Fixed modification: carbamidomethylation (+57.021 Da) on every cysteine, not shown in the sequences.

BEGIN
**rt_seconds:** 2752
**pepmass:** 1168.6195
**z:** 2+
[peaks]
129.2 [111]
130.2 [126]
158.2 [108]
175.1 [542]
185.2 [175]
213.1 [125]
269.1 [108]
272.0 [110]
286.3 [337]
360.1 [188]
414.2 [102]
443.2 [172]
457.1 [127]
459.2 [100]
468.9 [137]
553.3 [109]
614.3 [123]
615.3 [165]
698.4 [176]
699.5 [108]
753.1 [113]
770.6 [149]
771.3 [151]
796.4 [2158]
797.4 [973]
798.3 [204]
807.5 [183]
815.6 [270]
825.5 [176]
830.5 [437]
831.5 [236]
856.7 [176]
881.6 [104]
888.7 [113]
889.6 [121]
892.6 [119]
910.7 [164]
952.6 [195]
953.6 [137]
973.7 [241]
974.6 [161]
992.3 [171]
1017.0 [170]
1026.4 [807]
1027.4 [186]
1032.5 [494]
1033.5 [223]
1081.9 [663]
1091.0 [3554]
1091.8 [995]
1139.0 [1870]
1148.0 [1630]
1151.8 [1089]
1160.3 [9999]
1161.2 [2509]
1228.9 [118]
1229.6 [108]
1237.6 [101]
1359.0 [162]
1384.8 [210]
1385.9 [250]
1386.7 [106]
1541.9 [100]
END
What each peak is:
175.1: y1
815.6: y9
1384.8: y14
1026.4: y21^2+
1091.0: y22^2+
286.3: b2
796.4: b8
1032.5: b10-17
797.4: b8 isotope
1033.5: b10-17 isotope
Hits:
  REPAVAGDRPELTEASVVVAGGR | high
Monoisotopic mass: 2335.2244 Da; Intensity explained: 27%; Backbone bonds with an ion: 6 of 22; Protein match: Electron transfer flavoprotein alpha-subunit (etfA, I7FZT6); Location: 184-206

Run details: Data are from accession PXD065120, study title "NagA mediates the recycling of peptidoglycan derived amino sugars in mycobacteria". The material is from Mycolicibacterium smegmatis. Whole-cell proteomics of Mycobacterium smegmatis wild type and a nagA deletion mutant grown in 7H9 medium to mid-exponential phase. The study asks how loss of the GlcNAc-6-P deacetylase NagA changes cell wall related protein abundance. Conditions of this sample: material: whole cells; medium: Middlebrook 7H9; time: mid-exponential phase (OD600 0.8); genotype: wild type. The sample was digested using trypsin. MS used: Orbitrap Fusion. The fragment scans are low resolution (about ±0.5 m/z).